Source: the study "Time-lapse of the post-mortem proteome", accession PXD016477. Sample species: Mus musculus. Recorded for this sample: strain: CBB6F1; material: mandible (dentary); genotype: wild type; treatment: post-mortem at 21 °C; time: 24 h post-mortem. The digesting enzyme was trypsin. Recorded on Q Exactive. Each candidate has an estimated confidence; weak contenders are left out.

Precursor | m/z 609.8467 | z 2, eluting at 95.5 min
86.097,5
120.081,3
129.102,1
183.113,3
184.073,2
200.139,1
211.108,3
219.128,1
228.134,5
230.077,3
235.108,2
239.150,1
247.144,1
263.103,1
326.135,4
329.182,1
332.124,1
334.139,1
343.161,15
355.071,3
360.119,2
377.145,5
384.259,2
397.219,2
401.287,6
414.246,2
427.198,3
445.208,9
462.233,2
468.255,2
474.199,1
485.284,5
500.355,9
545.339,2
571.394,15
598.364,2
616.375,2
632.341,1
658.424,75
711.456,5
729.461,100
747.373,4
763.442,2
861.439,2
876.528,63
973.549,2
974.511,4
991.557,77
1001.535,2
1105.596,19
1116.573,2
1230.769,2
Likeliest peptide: LNDFASAVRIL
Chance of being right: 0.99
Formula: C55H91N15O16; Intensity explained: 88%; Protein: Cytochrome c oxidase subunit 5A, mitochondrial (Cox5a, P12787); Protein positions: 95-105; Taxon: Mus musculus; Neutral mass: 1217.679 Da; Order not fixed by the main ion series: none
Peak annotations: 401.287: y3+ | 500.355: y4+ | 571.394: y5+ | 658.424: y6+ | 729.461: y7+ | 876.528: y8+ | 991.557: y9+ | 1105.596: y10+ | 228.134: b2+ | 343.161: b3+ | 974.511: b9+ | 384.259: y3-NH3+ | 711.456: y7-H2O+ | 973.549: y9-H2O+ | 211.108: b2-NH3+ | 326.135: b3-NH3+ | 200.139: a2+ | 230.077: int. ND | 235.108: int. DF-CO | 263.103: int. DF | 329.182: int. ASAV | 334.139: int. DFA | 377.145: int. NDF | 414.246: int. SAVR | 86.097: L/I immonium | 120.081: F immonium